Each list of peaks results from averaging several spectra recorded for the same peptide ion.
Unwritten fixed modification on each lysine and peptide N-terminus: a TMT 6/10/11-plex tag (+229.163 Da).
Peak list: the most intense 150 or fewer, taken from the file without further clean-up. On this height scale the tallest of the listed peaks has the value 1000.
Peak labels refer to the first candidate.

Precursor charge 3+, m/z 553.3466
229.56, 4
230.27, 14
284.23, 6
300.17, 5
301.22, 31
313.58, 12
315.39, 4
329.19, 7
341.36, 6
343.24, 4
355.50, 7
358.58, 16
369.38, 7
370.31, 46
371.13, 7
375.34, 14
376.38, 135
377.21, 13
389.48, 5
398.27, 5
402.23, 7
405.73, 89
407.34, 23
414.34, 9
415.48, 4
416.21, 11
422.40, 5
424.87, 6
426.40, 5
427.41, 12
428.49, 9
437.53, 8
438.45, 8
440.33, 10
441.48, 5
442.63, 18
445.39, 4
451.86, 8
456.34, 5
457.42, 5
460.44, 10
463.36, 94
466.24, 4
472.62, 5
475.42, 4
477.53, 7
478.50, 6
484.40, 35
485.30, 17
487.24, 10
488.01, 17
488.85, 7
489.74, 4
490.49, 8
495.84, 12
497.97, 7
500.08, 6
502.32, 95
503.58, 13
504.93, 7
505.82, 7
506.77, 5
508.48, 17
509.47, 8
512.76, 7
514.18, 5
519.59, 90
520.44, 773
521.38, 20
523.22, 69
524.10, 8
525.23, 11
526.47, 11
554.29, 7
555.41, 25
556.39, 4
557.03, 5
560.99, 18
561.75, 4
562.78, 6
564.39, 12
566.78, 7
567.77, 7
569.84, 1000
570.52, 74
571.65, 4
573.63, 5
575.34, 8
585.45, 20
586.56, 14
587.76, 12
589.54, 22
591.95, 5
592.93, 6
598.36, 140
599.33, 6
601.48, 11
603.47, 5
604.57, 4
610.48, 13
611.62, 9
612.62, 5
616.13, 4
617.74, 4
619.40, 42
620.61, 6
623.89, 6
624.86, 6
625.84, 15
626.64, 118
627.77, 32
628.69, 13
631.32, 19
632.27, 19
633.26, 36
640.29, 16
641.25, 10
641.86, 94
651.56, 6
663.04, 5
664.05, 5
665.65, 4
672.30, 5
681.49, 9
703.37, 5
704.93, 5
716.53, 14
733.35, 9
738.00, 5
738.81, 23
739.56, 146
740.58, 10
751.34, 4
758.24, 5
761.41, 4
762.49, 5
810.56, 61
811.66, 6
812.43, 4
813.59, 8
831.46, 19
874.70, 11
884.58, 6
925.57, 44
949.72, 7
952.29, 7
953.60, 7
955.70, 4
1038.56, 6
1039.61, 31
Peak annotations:
376.38: y1 +K
463.36: y2 +S
619.40: y4 +VG
555.41: b3 +VLI
626.64: b4 +A
739.56: b5 +L
370.31: b5^2+
810.56: b6 +A
405.73: b6^2+
925.57: b7 +D
1039.61: b8 +N
569.84: b9^2+ +V
598.36: b10^2+ +G
641.86: b11^2+ +S
502.32: y3-H2O
589.54: b10-H2O^2+
301.22: a1
520.44: y3 or b8^2+
377.21: y1 isotope
556.39: b3 isotope
627.77: b4 isotope
740.58: b5 isotope
811.66: b6 isotope
Candidates, best first:
1) VLIALADNVGSK | 99%
PTMs: only the fixed ones | Theoretical neutral mass: 1657.0180 Da | Matched intensity: 69% | Bonds covered: 9 of 11 | Source protein: Large ribosomal subunit protein uL10 (RP-P0, O24573) | Species: Zea mays

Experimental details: Organism: Zea mays. Fragment ions were generated by CID. Fragment tolerance: 0.5 m/z.